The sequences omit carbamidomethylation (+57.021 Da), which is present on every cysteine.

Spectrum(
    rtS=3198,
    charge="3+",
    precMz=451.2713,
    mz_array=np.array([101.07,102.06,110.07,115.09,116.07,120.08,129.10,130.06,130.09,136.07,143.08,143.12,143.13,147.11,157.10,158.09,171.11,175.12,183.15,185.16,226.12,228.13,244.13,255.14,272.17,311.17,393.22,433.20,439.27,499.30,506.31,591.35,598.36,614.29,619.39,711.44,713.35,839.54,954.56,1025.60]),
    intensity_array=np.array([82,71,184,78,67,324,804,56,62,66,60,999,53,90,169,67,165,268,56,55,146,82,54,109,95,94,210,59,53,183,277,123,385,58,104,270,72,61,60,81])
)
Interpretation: GIGVADKIVNLPR - very strong, 99%
Molecular formula: C60H106N18O17
Theoretical neutral mass: 1350.7983 Da
Share of listed intensity explained: 63%
Cleavages seen: 10 of 12
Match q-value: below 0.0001
Protein match: Peptidyl-prolyl cis-trans isomerase (ppiA, A0A0K2G8B9)
Protein positions: 180-192
Precursor neutral mass: 1350.792 Da
Stretches of unproven order: G1-I2, N10-L11
Fragment matches:
129.10,GV-CO internal
143.12,a2
157.10,GV internal
158.09,y1-NH3
171.11,b2
175.12,y1
228.13,b3
244.13,DK internal
255.14,y2-NH3
272.17,y2
499.30,y4
591.35,y11(2+)
598.36,y5
711.44,y6
839.54,y7
954.56,y8
1025.60,y9

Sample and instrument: The sample was prepared from Nitrospira moscoviensis. Proteins were proteolysed with trypsin. Source instrument: Q Exactive.